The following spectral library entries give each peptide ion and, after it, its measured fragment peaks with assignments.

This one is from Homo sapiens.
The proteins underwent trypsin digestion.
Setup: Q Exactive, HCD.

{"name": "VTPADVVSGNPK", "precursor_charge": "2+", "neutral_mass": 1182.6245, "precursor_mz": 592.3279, "data": [[84.045,18.5],[84.082,40.3,"immonium K-NH3"],[86.097,90.9],[86.109,6.3],[88.040,7.2,"immonium D"],[101.073,16.7],[102.056,12.2],[104.054,14.5],[110.072,58.3],[120.082,39.4],[127.087,6.1],[128.110,20.7],[129.069,6.0],[129.104,73.0,"y1-H2O"],[130.088,18.0,"y1-NH3"],[133.044,5.3],[136.077,32.8],[141.104,41.9],[147.114,35.8,"y1"],[158.093,5.8],[159.096,15.7],[169.099,42.0],[171.115,6.6],[173.131,55.9,"a2"],[175.121,26.5],[185.094,6.6],[200.142,6.1],[201.127,39.7,"b2"],[212.106,5.4],[213.089,12.5],[218.153,10.1],[219.154,15.6],[226.118,6.6],[226.162,6.0],[244.170,22.0,"y2"],[262.142,11.4],[284.126,46.8,"int(PAD)"],[312.161,5.4],[326.132,6.2],[328.126,5.2],[333.189,5.7],[355.204,20.7],[383.194,29.8,"int(PADV)"],[400.681,5.8],[412.198,5.2],[415.234,13.9,"y4"],[428.255,13.3],[429.239,16.7],[429.734,8.6],[430.233,10.1],[458.269,6.8],[473.234,5.3],[482.265,13.6,"int(PADVV)"],[483.231,5.5],[491.745,6.5],[492.268,100.0,"y10^2"],[494.236,10.0],[496.247,5.5],[497.256,5.8],[497.749,9.2],[499.286,19.9],[502.269,33.7,"y5"],[503.280,8.4],[535.270,11.5],[536.258,11.2],[542.789,8.6,"y11^2"],[543.283,8.9],[545.281,5.7],[547.265,16.9],[574.279,8.9],[583.311,10.3,"b6"],[584.298,6.6,"y6-NH3"],[601.340,51.6,"y6"],[609.292,6.4],[635.288,5.6],[642.325,6.8],[645.320,8.2],[653.337,5.7],[666.331,8.1],[692.363,7.8],[693.379,6.3],[700.407,31.9,"y7"],[701.392,7.2],[733.361,5.2],[740.357,10.8],[771.385,6.6],[772.366,7.4],[800.383,6.1],[815.435,72.6,"y8"],[856.422,5.7],[857.455,25.5],[858.446,10.7],[867.471,5.9],[886.470,51.7,"y9"],[900.502,5.3],[936.398,6.9],[944.501,8.0],[972.459,7.1],[983.532,55.5,"y10"],[984.523,27.9]]}
Certainty: very strong

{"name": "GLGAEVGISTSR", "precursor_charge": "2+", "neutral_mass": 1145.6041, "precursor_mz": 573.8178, "data": [[84.045,3.4,"immonium E-H2O"],[84.082,4.3],[86.097,100.0,"immonium L/I"],[86.107,1.8],[101.072,5.7],[102.056,4.6,"immonium E"],[110.073,12.3],[120.082,3.7],[129.068,4.5],[129.103,13.6],[130.087,2.0],[131.083,5.1],[131.120,2.8],[136.076,1.9],[141.067,2.1],[143.120,14.8,"a2"],[147.115,3.7],[157.104,1.9],[157.136,19.8],[158.097,2.5],[159.078,5.2],[169.133,3.1],[171.113,6.8,"b2"],[173.129,2.6],[175.121,9.8,"y1"],[185.098,1.9],[185.131,11.2],[187.147,5.0],[197.131,4.2],[201.089,2.7],[201.126,3.1],[204.136,1.9],[212.146,4.1],[215.143,3.7],[228.138,8.3,"b3"],[254.154,7.3],[258.109,4.2,"int(GAE)"],[260.199,2.5],[270.186,2.2,"int(VGI)"],[271.180,4.6,"a4"],[272.177,2.3],[299.173,1.9,"b4"],[314.175,5.7],[355.198,4.7],[363.201,1.9,"y3"],[373.213,2.5],[383.201,2.6],[404.229,4.6],[416.182,1.8],[428.222,2.3,"b5"],[450.236,6.0,"y4"],[454.267,2.2],[469.202,2.9],[475.261,3.8],[518.273,2.1],[556.308,4.3],[557.320,3.3],[560.262,2.5],[563.319,2.8,"y5"],[564.304,2.8],[588.336,4.0],[589.309,13.6],[590.302,2.0],[602.328,3.2,"y6-H2O"],[614.341,3.9],[615.332,3.4],[616.345,2.6],[620.347,21.9,"y6"],[631.360,2.0],[632.368,2.2],[635.290,4.4],[666.351,2.7],[675.374,14.9],[685.376,2.9],[702.392,7.8,"y7-NH3"],[719.408,13.7,"y7"],[730.367,2.5],[730.877,3.9],[733.404,2.0],[743.384,3.2],[744.401,2.3],[745.418,2.8],[763.399,4.1],[773.371,1.9],[774.434,10.3],[775.413,2.3],[780.419,3.8],[802.872,3.2],[803.361,3.7],[833.447,8.2],[834.433,2.7],[846.499,2.9],[848.455,10.6,"y8"],[875.492,19.0],[876.451,6.9],[919.487,2.4,"y9"],[962.476,12.6],[976.522,10.7,"y10"],[988.559,3.0],[1008.459,4.3]]}
Certainty: very strong